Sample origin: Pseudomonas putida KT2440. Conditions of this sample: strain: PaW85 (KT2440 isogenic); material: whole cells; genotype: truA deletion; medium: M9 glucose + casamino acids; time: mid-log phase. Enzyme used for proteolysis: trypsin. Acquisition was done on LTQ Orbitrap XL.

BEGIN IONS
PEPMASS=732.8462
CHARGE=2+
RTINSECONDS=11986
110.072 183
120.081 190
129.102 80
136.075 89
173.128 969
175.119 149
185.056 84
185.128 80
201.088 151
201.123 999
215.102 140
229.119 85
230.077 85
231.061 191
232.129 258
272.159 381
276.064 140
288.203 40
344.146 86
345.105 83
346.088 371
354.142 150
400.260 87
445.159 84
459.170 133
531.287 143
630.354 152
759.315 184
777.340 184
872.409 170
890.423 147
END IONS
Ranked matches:
1. SLAEGDGFLLDDNV (confidence 90%)
Mods: none
Elemental formula: C63H97N15O25
Monoisotopic mass: 1463.6780 Da
Precursor mass error: -0.1 ppm
Matched intensity: 68%
Cleavages seen: 5 of 13
Measured neutral mass: 1463.678 Da
Fragment assignments: b2 201.123 | a2 173.128 | b3 272.159 | y2 232.129 | int(DD) 231.061 | Imm-F 120.081 | b8 777.340 | b9-H2O 872.409 | int(AE) 201.088 | b9 890.423 | y2-NH3 215.102 | int(LDD) 344.146 | int(LD) 229.119 | int(DN) 230.077 | y4-NH3 445.159 | int(DDN) 345.105 | int(LA) 185.128